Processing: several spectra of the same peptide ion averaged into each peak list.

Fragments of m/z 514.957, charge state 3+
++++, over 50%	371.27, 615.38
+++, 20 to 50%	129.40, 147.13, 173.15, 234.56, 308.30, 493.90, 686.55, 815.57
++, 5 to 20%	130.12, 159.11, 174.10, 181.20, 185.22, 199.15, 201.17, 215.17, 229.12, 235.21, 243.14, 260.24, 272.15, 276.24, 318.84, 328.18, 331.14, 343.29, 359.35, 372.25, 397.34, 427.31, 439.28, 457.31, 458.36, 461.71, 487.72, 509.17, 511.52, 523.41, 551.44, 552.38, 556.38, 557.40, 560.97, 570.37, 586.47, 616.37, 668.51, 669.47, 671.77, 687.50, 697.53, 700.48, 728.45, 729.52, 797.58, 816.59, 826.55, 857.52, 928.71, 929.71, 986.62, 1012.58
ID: RDVPM[Oxidation]LEEVVVIK [99%]
Modifications: oxidation on M5
Elemental formula: C68H119N17O21S
Explained intensity: 58%
Backbone bonds with an ion: 10 of 12
Annotation: y1-NH3+ (130.12); y1+ (147.13); y2+ (260.24); b2+ (272.15); b5++ (308.30); a3+ (343.29); y3+ (359.35); b3+ (371.27); b3+ iso1 (372.25); y4+ (458.36); b8++ (493.90); y5+ (557.40); b5+ (615.38); b5+ iso1 (616.37); y6-H2O+ (668.51); y6-NH3+ (669.47); y6+ (686.55); y6+ iso1 (687.50); b6+ (728.45); b6+ iso1 (729.52); y7-H2O+ (797.58); y7+ (815.57); y7+ iso1 (816.59); b7+ (857.52); y8+ (928.71); y8+ iso1 (929.71); b8+ (986.62)

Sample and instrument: The sample was sourced from Zea mays. The technique used to fragment the peptides was HCD. Fragment m/z values are accurate only to about 0.5.